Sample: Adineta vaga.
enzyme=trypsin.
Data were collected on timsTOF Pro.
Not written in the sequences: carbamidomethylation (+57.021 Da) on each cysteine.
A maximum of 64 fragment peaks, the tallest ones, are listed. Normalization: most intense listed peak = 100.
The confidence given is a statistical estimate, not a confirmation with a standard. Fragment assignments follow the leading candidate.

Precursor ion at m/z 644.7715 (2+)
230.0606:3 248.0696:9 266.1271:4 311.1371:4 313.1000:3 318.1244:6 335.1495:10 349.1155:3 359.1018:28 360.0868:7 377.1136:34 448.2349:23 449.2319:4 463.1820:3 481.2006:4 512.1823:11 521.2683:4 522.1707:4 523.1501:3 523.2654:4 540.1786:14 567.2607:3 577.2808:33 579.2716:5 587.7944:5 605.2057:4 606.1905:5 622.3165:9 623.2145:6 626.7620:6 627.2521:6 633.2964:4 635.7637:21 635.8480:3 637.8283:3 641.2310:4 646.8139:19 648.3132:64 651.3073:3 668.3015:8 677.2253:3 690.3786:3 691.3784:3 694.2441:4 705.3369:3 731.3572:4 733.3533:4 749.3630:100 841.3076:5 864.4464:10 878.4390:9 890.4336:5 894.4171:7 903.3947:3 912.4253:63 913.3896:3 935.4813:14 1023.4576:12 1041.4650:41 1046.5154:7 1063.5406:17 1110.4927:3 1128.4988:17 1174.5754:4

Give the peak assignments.
335.1495: y2 +CR, 448.2349: y3 +I, 577.2808: y4 +E, 648.3132: y5 +A, 749.3630: y6 +T, 912.4253: y7 +Y, 1041.4650: y8 +E, 1128.4988: y9 +S, 248.0696: b2 +CS, 377.1136: b3 +E, 540.1786: b4 +Y, 641.2310: b5 +T, 841.3076: b7 +AE, 318.1244: y2-NH3, 731.3572: y6-H2O, 894.4171: y7-H2O, 1023.4576: y8-H2O, 1110.4927: y9-H2O, 230.0606: b2-H2O, 359.1018: b3-H2O, 522.1707: b4-H2O, 623.2145: b5-H2O, 694.2441: b6-H2O, 349.1155: a3, 512.1823: a4, 635.7637: parent-H2O++

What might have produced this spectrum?
CSEYTAEICR, secure